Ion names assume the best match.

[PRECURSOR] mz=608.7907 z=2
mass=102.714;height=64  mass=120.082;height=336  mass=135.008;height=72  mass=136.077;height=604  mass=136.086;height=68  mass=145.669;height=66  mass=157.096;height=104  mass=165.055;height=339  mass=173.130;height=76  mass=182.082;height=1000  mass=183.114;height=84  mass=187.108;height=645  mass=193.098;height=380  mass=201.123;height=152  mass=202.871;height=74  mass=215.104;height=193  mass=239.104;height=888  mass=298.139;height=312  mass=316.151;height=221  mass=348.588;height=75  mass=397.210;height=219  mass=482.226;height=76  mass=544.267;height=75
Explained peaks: 182.082 = y(1), 239.104 = y(2), 215.104 = b(2), 316.151 = b(3), 544.267 = b(5), 298.139 = b(3)-H2O, 397.210 = b(4)-H2O, 187.108 = a(2), 157.096 = internal VG, 173.130 = internal VT-CO, 183.114 = internal VT-H2O, 201.123 = internal VT, 120.082 = imm(F), 136.077 = imm(Y)
Peptide call: DVTVESTFVGY
Chance of being right: 99%
Modified residues: none
Calculated mass: 1215.5659 Da
Precursor mass error: +0.7 ppm
From protein: Alanine--tRNA ligase (alaS, O34526)
Location: 452-462
Organism: Bacillus subtilis
Observed mass: 1215.567 Da
Order taken from the database: D1-V2, V4-E5, S6-V9

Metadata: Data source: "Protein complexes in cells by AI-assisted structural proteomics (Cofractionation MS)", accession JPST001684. Organism of origin: Bacillus subtilis subsp. subtilis str. 168. Peptides were produced with trypsin as the protease. MS instrument: Q Exactive.